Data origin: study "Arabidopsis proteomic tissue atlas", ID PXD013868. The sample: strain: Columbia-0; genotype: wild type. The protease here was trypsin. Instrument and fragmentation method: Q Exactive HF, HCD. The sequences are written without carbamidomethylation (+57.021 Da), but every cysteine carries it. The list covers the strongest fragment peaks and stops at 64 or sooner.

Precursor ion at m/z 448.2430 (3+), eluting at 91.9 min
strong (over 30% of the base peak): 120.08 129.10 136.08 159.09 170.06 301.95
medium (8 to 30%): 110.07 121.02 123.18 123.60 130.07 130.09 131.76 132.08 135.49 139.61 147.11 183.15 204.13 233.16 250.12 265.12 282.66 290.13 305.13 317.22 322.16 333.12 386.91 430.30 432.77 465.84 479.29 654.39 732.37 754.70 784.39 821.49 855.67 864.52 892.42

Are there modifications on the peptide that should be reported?
No, none to report.

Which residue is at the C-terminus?
K (lysine).

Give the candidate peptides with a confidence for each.
WYEPLSHLLGK
How sure: 99%

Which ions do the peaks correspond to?
110.07,H immonium
129.10,y1-H2O
130.09,y1-NH3
136.08,Y immonium
147.11,y1
159.09,W immonium
204.13,y2
317.22,y3
322.16,a2
430.30,y4
432.77,y8++
654.39,y6